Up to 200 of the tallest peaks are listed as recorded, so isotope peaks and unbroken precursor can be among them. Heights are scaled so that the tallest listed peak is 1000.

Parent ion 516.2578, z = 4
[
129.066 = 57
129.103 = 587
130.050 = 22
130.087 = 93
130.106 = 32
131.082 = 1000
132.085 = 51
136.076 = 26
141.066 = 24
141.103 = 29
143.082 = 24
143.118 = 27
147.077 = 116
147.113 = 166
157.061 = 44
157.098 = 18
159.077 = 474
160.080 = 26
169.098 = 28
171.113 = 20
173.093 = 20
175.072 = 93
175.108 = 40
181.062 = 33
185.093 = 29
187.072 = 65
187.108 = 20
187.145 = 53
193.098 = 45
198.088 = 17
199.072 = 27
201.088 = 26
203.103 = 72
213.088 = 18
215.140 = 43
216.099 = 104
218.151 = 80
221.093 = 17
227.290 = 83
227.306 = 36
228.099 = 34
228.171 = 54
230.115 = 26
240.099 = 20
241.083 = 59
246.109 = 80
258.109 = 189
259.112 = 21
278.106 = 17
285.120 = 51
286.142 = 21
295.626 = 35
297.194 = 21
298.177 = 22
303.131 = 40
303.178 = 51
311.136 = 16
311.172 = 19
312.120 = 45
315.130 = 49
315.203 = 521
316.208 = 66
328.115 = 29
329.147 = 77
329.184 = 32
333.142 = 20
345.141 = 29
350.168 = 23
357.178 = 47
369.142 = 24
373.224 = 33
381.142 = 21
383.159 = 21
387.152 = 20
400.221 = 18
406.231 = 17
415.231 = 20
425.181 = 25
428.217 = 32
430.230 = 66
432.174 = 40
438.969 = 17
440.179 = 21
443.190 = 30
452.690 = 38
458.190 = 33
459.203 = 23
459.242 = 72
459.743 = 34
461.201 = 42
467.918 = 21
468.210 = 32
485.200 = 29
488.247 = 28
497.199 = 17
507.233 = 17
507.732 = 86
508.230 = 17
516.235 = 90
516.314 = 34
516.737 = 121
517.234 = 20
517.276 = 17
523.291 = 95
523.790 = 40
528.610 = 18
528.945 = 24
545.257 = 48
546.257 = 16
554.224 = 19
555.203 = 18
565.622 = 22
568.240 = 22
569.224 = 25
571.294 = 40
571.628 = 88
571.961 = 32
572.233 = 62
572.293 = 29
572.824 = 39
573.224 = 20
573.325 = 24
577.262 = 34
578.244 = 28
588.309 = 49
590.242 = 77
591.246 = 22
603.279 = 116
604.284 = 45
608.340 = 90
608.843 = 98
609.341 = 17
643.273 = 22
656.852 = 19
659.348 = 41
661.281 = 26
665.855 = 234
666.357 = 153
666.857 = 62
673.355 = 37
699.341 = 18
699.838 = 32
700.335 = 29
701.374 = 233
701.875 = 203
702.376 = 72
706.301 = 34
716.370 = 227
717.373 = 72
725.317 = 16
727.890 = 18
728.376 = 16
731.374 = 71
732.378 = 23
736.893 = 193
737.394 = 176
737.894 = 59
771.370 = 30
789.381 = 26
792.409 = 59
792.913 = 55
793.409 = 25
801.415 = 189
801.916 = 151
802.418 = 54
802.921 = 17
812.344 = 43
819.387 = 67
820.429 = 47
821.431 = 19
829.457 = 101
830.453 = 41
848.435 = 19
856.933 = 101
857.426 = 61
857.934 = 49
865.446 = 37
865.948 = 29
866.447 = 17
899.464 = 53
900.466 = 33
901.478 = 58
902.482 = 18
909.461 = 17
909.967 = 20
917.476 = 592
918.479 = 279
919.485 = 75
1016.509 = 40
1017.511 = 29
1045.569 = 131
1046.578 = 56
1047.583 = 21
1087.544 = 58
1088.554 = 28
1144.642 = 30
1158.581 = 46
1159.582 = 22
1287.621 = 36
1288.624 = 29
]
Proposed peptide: SASSQEAADAVKPFKDDPAK
Certainty: very high
Runners-up: none close
Mods: none
Formula: C88H140N24O33
Theoretical neutral mass: 2061.0015 Da
Bond coverage: 18 of 19
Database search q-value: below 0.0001
Measured neutral mass: 2061.002 Da
Fragment matches: y1 = 147.113; y2 = 218.151; y3 = 315.203; y4 = 430.230; y5 = 545.257; y6 = 673.355; y7 = 820.429; y8 = 917.476; y8^2 = 459.242; y9 = 1045.569; y9^2 = 523.291; y10 = 1144.642; y10^2 = 572.824; y11^2 = 608.340; y12^2 = 665.855; y13^2 = 701.374; y13^3 = 467.918; y14^2 = 736.893; y15^2 = 801.415; y16^2 = 865.446; b2 = 159.077; b3 = 246.109; b4 = 333.142; b5 = 461.201; b6 = 590.242; b7 = 661.281; y1-H2O = 129.103; y1-NH3 = 130.087; y3-H2O = 297.194; y3-NH3 = 298.177; y8-H2O = 899.464; y12-H2O^2 = 656.852; y14-H2O^2 = 727.890; y14-NH3^2 = 728.376; y15-H2O^2 = 792.409; y16-NH3^2 = 856.933; b2-H2O = 141.066; b3-H2O = 228.099; b4-H2O = 315.130; b5-H2O = 443.190; b6-H2O = 572.233; b7-H2O = 643.273; a2 = 131.082; internal-PA-CO = 141.103; internal-AA = 143.082; internal-AV-CO = 143.118; internal-SS-CO = 147.077; internal-SS-H2O = 157.061; internal-PA = 169.098; internal-AV = 171.113; internal-EA-CO = 173.093; internal-SS = 175.072; internal-DP-CO = 185.093; internal-AD = 187.072; internal-SQ-H2O = 198.088; internal-EA = 201.088; internal-DP = 213.088; internal-SQ = 216.099; internal-VK = 228.171; internal-QE-CO = 230.115; internal-QE-H2O = 240.099; internal-QE = 258.109; internal-SSQ-H2O = 285.120; internal-DAV = 286.142; internal-SSQ = 303.131; internal-QEA-H2O = 311.136; internal-DDP = 328.115; internal-QEA = 329.147; internal-SQE = 345.141; internal-ADAV = 357.178; internal-KPF = 373.224; internal-EAAD = 387.152; internal-SSQE = 432.174; internal-PFKDD = 603.279; internal-PFKDDP = 700.335; y1-H2O iso1 = 130.106; a2 iso1 = 132.085; b2 iso1 = 160.080; internal-QE iso1 = 259.112; y3 iso1 = 316.208; y8^2 iso1 = 459.743; y9^2 iso1 = 523.790; y5 iso1 = 546.257; y10^2 iso1 = 573.325; b6 iso1 = 591.246; internal-PFKDD iso1 = 604.284; y11^2 iso1 = 608.843; y11^2 iso2 = 609.341; y12^2 iso1 = 666.357; y12^2 iso2 = 666.857; y13^2 iso1 = 701.875; y13^2 iso2 = 702.376; y14^2 iso1 = 737.394; y14^2 iso2 = 737.894; y15-H2O^2 iso1 = 792.913; y15-H2O^2 iso2 = 793.409; y15^2 iso1 = 801.916; y15^2 iso2 = 802.418; y15^2 iso3 = 802.921; y7 iso1 = 821.431; y16^2 iso1 = 865.948; y16^2 iso2 = 866.447; y8-H2O iso1 = 900.466; y8 iso1 = 918.479; y8 iso2 = 919.485; y9 iso1 = 1046.578; y9 iso2 = 1047.583

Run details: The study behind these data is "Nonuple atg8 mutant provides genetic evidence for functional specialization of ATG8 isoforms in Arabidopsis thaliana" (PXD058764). The sample material stems from Arabidopsis thaliana. Recorded for this sample: strain: Col-0; material: seedlings, 7-day-old; extract: streptavidin pull-down of biotinylated proteins, on-bead trypsin digest. Cleavage enzyme: trypsin. Run on Orbitrap Exploris 480, fragmented with HCD.